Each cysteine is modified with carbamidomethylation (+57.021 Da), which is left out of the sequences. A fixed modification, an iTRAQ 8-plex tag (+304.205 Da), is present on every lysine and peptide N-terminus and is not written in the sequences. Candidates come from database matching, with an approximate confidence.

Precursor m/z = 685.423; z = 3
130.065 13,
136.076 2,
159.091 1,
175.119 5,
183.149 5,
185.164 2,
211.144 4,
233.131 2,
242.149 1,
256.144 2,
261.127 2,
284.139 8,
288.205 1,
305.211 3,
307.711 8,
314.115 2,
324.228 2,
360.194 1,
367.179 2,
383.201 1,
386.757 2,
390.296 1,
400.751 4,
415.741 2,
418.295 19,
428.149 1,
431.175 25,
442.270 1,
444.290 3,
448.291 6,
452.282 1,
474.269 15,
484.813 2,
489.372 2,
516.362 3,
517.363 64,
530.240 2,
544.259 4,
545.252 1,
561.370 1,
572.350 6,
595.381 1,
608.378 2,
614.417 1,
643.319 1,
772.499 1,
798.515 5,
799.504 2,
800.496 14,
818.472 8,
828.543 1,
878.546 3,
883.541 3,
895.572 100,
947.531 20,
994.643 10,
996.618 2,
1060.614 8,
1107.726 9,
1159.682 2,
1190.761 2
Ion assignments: 175.119 y1 +R; 288.205 y2 +L; 444.290 y4 +GV; 572.350 y5 +Q; 798.515 y7 +LI; 895.572 y8 +P; 448.291 y8++; 994.643 y9 +V; 1107.726 y10 +I; 418.295 b1 +I; 517.363 b2 +V; 614.417 b3 +P; 800.496 b4 +W; 947.531 b5 +M(ox); 1060.614 b6 +I; 1159.682 b7 +V; 878.546 y8-NH3; 1190.761 y11-CH4SO; 996.618 b6-CH4SO; 390.296 a1; 489.372 a2; 772.499 a4; 183.149 internal-PL-CO; 211.144 internal-PL; 233.131 internal-M(ox)I-CO; 242.149 internal-IQ; 256.144 internal-PW-CO; 261.127 internal-M(ox)I; 284.139 internal-PW; 324.228 internal-PLI; 360.194 internal-M(ox)IV; 431.175 internal-PWM(ox); 530.240 internal-VPWM(ox); 544.259 internal-PWM(ox)I; 608.378 internal-PLIQGV; 159.091 immonium W; 305.211 whole tag
Best match: IVPWM(ox)IVPLIQGVLR
Confidence in the match: very high, 99%
Competing matches: none found
PTMs: oxidation on M5
Formula: C91[13C]7H164N23[15N]O21S
Bonds covered: 12 of 14
Protein's organism: Phaeodactylum tricornutum
Residues the ladder does not order: G12-V13

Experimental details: The specimen is from Phaeodactylum tricornutum. Enzymatic digestion was performed using trypsin. Note that the instrument was LTQ Orbitrap Velos.